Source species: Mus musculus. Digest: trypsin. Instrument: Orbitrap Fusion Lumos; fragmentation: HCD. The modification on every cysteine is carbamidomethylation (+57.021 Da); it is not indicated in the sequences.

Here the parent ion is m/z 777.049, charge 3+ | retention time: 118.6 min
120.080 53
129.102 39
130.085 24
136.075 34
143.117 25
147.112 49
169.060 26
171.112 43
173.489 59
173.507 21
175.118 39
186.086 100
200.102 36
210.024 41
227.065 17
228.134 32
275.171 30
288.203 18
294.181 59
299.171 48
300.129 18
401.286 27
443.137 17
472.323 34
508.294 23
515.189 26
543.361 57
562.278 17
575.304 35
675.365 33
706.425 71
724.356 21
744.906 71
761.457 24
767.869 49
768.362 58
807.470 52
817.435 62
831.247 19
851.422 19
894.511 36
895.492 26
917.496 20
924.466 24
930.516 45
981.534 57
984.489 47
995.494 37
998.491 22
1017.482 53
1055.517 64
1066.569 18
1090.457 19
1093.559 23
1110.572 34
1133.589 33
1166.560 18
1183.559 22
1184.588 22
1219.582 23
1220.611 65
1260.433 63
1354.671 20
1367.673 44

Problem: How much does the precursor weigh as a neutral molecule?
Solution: Multiplying (m/z − 1.00728) by 3 gives a neutral mass of 2328.125 Da.

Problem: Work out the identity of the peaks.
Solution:
y1 +R 175.118
y2 +I 288.203
y3 +I 401.286
y4 +A 472.323
y5 +A 543.361
y6 +Y 706.425
y7 +T 807.470
y8 +S 894.511
y9 +S 981.534
y10 +E 1110.572
b2 +AV 171.112
b3 +G 228.134
b4 +A 299.171
b11 1017.482
y10-NH3 1093.559
a2 143.117
immonium Y 136.075

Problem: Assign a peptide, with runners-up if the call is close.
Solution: AVGAVTSQSTDMAESSTYAAIIR [near certain]

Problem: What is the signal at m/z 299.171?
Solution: The signal at m/z 299.171 is annotated b4: the first 4 residues (AVGA), charge 1+.

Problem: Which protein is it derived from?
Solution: Leukocyte-associated immunoglobulin-like receptor 1 (Lair1, Q8BG84), residues 240 to 262.